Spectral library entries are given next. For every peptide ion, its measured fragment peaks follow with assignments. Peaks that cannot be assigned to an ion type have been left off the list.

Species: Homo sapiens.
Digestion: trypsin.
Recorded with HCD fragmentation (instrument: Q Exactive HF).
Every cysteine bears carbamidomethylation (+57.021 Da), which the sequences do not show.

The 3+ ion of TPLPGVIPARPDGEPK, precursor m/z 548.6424
    127.09 | 4 PG-CO internal
    129.10 | 24 y_1-H2O
    130.09 | 9 y_1-NH3
    147.11 | 12 y_1
    155.08 | 44 PG internal
    171.11 | 57 a_2
    183.15 | 38 PL-CO internal
    199.11 | 69 b_2
    211.14 | 13 PL internal
    226.15 | 27 y_2-H2O
    244.17 | 80 y_2
    254.15 | 96 PGV internal
    294.18 | 14 b_3-H2O
    312.19 | 39 b_3
    367.23 | 26 LPGV internal
    430.23 | 13 y_4
    444.92 | 5 y_13+++
    483.76 | 8 y_9++
    537.28 | 11 PARPD internal
    540.29 | 4 y_10++
    618.34 | 10 y_12++
    666.87 | 64 y_13++
    948.49 | 5 y_9-H2O
    966.50 | 100 y_9
    1061.58 | 11 y_10-H2O
    1079.59 | 15 y_10
    1235.67 | 10 y_12
Confidence in the match: confident, 99%